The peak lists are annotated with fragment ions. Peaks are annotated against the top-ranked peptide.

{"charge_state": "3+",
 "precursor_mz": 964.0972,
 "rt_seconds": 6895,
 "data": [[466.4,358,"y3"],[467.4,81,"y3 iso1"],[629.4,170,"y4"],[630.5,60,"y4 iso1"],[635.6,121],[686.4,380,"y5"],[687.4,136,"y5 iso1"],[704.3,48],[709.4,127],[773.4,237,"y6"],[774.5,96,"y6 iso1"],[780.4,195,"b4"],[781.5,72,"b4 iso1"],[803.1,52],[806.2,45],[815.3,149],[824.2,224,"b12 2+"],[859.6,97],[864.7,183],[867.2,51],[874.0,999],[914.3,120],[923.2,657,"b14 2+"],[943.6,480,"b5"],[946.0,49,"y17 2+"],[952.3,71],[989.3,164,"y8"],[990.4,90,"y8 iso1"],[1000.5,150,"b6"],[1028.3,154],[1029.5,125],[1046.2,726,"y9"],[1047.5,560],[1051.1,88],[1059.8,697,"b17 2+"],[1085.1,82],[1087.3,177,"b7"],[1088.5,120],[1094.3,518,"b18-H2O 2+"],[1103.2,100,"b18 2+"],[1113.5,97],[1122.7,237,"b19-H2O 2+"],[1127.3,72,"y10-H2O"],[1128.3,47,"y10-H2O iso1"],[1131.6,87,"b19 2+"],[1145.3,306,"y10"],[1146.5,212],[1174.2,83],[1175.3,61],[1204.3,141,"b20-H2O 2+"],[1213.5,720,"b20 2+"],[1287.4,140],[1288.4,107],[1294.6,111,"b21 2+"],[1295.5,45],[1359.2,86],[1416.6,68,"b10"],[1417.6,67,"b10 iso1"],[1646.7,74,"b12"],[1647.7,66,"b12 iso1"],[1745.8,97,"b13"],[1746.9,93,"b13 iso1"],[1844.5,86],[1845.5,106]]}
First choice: [+229.1629]-YEEEYGSSLEDDVVGDTSGYYQR
Estimated confidence: confident, 99%
Precursor error: +1.0 ppm | Intensity explained: 66% | Source protein: Annexin A5 (ANXA5, P08758) | Protein positions: 129-151 | Taxon: Homo sapiens | Cleavage: one end was not made by the enzyme

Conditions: The analysed material came from Homo sapiens. Recorded for this sample: run type: fraction series; material: hiPSC-derived pancreatic endocrine cells and adult pancreatic islets (mixed in TMT pool); extract: basic pH reversed-phase peptide fraction. Digestion enzyme: trypsin. The mass spectrometer used was Orbitrap Fusion, with CID as the fragmentation method. Fragments were measured at unit resolution, so match them within 0.5 m/z.